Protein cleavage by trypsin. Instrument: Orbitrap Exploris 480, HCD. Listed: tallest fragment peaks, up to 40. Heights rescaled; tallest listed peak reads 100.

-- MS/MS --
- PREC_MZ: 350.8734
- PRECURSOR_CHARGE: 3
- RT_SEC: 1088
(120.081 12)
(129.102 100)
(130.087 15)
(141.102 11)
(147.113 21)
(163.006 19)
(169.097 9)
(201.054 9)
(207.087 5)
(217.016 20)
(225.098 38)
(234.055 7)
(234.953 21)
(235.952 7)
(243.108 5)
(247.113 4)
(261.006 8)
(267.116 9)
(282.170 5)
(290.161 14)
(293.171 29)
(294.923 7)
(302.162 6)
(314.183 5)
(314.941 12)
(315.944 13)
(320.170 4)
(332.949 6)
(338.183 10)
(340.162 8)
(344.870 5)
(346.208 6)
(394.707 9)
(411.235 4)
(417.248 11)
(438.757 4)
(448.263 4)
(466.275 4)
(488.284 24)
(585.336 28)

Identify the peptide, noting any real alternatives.
HSLKPAGNVK (99%)

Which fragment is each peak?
{"y1-H2O": 129.102, "y1-NH3": 130.087, "y1": 147.113, "b2-H2O": 207.087, "b2": 225.098, "AGN internal": 243.108, "b5++": 282.170, "y6++": 293.171, "b3-H2O": 320.170, "b3": 338.183, "PAGN internal": 340.162, "precursor-H2O+++": 344.870, "b8-NH3++": 394.707, "y4": 417.248, "b4-H2O": 448.263, "b4": 466.275, "y5": 488.284, "y6": 585.336}

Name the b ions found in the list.
b2, b3, b4 and b5.

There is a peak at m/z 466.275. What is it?
Peak m/z 466.275 -> b4: the first 4 residues (HSLK), charge 1+.

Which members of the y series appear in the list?
y1, y4, y5 and y6.